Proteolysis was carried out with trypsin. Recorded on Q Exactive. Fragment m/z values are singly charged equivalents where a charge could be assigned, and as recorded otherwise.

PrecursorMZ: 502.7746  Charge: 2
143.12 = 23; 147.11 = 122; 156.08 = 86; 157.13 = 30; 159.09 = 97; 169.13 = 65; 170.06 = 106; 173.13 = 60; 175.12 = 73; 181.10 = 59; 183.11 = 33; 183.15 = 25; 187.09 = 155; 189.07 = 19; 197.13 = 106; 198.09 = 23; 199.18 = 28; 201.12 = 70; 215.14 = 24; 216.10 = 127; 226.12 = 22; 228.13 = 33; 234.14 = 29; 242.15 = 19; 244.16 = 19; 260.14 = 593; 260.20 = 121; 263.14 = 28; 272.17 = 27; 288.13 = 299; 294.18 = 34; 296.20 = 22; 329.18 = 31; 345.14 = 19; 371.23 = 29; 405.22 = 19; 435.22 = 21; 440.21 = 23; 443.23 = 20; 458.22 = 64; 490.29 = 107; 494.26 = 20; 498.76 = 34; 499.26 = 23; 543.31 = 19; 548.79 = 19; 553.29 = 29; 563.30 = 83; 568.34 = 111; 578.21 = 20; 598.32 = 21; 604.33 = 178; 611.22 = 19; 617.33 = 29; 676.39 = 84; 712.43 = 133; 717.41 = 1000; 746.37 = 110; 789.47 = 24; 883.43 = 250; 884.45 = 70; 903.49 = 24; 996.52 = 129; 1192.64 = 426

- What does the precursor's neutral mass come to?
  1003.535 Da, from (m/z − 1.00728) × 2.

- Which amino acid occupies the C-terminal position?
  That is lysine (K).

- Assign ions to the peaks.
  717.41 y6; 260.14 a2; 288.13 b2; 604.33 y5; 216.10 int. NT; 147.11 y1; 260.20 y2; 490.29 y4; 159.09 immonium W; 458.22 int. LNTE; 228.13 int. LN; 329.18 int. LNT; 371.23 y3-H2O; 903.49 y7; 198.09 int. NT-H2O; 494.26 prec-NH3^2; 345.14 int. NTE

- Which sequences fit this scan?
  1. TWLNTELK: very high

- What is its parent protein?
  Nucleoprotein TPR (TPR, P12270), residues 195 to 202.

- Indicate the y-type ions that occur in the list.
  y1, y2, y4, y5, y6 and y7.

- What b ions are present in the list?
  b2.

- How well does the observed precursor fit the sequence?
  By calculation the m/z is 502.7742, which means an error of +0.8 ppm.